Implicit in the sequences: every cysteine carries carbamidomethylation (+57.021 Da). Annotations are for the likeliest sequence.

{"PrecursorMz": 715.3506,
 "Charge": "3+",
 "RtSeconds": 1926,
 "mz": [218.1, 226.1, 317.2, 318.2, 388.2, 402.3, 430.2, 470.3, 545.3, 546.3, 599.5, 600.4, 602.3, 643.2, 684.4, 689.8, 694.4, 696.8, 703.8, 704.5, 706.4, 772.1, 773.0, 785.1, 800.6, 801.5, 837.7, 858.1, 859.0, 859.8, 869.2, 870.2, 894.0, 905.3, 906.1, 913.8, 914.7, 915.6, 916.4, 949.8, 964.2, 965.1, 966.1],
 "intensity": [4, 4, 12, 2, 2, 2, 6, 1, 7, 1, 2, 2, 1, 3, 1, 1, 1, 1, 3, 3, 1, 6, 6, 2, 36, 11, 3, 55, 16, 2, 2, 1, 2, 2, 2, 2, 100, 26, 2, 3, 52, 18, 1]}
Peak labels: 914.7 -> y17^2, 858.1 -> y16^2, 964.2 -> y18^2, 800.6 -> y15^2, 317.2 -> b3, 545.3 -> b5, 772.1 -> y14^2, 430.2 -> b4, 218.1 -> b2, 643.2 -> y18^3, 949.8 -> b18^2, 546.3 -> b5 13C
Peptide: GCVIDGPLSMDLSISEHSVK
Est. probability: 90%
Competing matches: none in contention
Elemental formula: C90H150N24O32S2 | Calculated monoisotopic mass: 2143.0289 Da | Precursor error: +0.5 ppm | Intensity explained: 69% | Cleavages seen: 6 of 19 | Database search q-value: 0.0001 | Observed mass: 2143.030 Da | Residues whose order the peaks leave open: G1-C2, P7-S18, V19-K20

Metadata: Biological source: Eubacterium limosum. Sample conditions: strain: ATCC 8486; genome: CP019962.1; material: cells; treatment: gamma-butyrobetaine as growth substrate; dose: 50 mM; medium: defined anaerobic low salt medium. For digestion, trypsin was used. Spectra from Orbitrap Fusion. Expect fragment mass errors of up to 0.5 m/z.